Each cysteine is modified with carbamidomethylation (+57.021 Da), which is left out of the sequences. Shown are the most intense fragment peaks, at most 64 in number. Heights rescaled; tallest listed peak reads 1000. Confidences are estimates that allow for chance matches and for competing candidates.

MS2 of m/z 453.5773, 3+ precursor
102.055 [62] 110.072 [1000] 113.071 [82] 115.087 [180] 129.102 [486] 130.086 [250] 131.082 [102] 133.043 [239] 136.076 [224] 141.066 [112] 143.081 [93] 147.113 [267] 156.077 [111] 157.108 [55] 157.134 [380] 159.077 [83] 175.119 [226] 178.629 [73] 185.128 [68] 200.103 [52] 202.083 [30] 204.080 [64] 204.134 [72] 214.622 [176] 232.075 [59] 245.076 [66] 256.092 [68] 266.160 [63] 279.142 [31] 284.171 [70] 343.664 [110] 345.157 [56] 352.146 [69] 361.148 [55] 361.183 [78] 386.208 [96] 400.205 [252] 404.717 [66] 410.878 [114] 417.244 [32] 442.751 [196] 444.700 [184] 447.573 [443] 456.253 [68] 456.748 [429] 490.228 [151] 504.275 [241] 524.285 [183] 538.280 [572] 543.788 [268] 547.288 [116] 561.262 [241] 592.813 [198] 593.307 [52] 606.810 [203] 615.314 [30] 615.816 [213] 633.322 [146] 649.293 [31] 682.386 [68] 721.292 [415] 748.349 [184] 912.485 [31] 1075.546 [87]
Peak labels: 147.113 y1, 284.171 y2, 157.108 b2^2, 214.622 b3^2, 279.142 b4^2, 343.664 b5^2, 400.205 b6^2, 912.485 b7, 456.748 b7^2, 1075.546 b8, 538.280 b8^2, 606.810 b9^2, 129.102 y1-H2O, 130.086 y1-NH3, 266.160 y2-H2O, 447.573 p-H2O^3, 245.076 internal DE, 102.055 imm(E), 110.072 imm(H), 136.076 imm(Y)
Suggested sequence: RRDEELIYHK
Estimated probability: 0.99
PTMs: none | Formula: C59H95N19O18 | Theoretical neutral mass: 1357.7102 Da | From protein: Endothelin-converting enzyme 1 (ECE1, P42892) | Protein positions: 324-333 | Observed mass: 1357.710 Da

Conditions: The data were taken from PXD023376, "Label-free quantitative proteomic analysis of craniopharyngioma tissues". Sample from Homo sapiens. The sample: material: tumor tissue; clinical group: adamantinomatous craniopharyngioma. Protein digestion was performed with trypsin. MS2 spectra: HCD, acquired on Q Exactive Plus.